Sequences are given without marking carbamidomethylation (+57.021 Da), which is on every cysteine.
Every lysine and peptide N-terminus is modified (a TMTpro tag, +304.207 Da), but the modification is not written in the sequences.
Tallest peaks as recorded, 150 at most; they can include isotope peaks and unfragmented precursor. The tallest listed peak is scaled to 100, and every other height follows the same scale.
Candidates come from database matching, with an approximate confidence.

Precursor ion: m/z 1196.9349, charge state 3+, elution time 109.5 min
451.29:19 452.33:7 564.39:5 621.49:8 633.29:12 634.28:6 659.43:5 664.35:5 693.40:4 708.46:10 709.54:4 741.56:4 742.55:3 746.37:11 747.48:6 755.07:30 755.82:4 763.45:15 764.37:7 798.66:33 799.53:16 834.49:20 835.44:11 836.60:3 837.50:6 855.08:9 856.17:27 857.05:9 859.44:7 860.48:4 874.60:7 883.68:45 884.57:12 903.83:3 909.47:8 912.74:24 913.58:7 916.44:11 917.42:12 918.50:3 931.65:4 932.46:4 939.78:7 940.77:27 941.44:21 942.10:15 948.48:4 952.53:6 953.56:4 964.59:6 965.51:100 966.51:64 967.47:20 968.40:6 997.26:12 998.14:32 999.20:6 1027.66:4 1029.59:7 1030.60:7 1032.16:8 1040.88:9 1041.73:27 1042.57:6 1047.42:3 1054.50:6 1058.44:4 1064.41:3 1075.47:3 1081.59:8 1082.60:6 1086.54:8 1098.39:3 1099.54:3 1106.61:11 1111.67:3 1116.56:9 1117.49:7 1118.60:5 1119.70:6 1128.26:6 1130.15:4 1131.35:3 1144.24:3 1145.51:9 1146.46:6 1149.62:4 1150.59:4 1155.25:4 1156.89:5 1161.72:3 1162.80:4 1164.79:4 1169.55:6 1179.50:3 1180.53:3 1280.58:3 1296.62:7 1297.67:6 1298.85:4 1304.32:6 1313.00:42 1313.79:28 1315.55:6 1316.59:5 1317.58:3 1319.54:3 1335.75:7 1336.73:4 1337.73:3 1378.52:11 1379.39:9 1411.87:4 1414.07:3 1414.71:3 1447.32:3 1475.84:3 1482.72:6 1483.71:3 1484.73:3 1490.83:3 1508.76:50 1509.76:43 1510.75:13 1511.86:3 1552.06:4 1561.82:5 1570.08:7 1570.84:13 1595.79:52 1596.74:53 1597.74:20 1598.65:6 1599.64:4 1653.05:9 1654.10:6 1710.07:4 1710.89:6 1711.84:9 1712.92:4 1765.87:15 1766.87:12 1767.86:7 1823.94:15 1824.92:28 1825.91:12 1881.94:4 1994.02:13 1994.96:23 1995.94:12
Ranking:
  NMNVAMPSWFDIIGLSPDSQEDESGIK	99%
Chemical formula: C145[13C]14H248N34[15N]4O51S2
Precursor error: +1.5 ppm
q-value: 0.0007
Annotation:
451.29 y1
452.33 y1 iso1
564.39 y2
621.49 y3
664.35 b3
708.46 y4
709.54 y4 iso1
746.37 b4-NH3
747.48 b4-NH3 iso1
755.07 y11^2+
763.45 b4
764.37 b4 iso1
798.66 y12^2+
834.49 b5
835.44 b5 iso1
837.50 y5
855.08 y13^2+
856.17 b12^2+
883.68 y14^2+
912.74 b13^2+
941.44 b14^2+
948.48 b6-NH3
952.53 y6
953.56 y6 iso1
965.51 b6
966.51 b6 iso1
1032.16 b16-H2O^2+
1081.59 y7
1082.60 y7 iso1
1149.62 b8
1150.59 b8 iso1
1296.62 y9
1297.67 y9 iso1
1313.00 y21^2+
1335.75 b9
1336.73 b9 iso1
1378.52 y22^2+
1482.72 b10
1483.71 b10 iso1
1484.73 b24^2+
1508.76 y11
1509.76 y11 iso1
1595.79 y12
1596.74 y12 iso1
1710.89 b12
1765.87 y14
1766.87 y14 iso1
1823.94 b13
1994.02 b15

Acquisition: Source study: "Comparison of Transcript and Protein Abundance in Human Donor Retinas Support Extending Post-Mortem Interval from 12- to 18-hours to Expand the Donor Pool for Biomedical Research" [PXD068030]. Sample: Homo sapiens. The study tested whether extending the post-mortem interval from 12 to 18 hours changes transcript and protein abundance in human donor retinas. Paired eyes from 7 donors were used: the right eye retina was preserved at 12 hours and the left eye at 18 hours. Proteins were measured by TMTpro 16-plex quantitative proteomics, with all samples in one multiplex split into high-pH fractions. Sample details: material: retina (macular punch inferior to fovea); mixed in multiplex: post-mortem interval 12 h and 18 h, 7 donors; fraction: high pH fraction 32% acetonitrile. Protease used: trypsin. Acquisition: CID on Orbitrap Eclipse. Expect fragment mass errors of up to 0.5 m/z.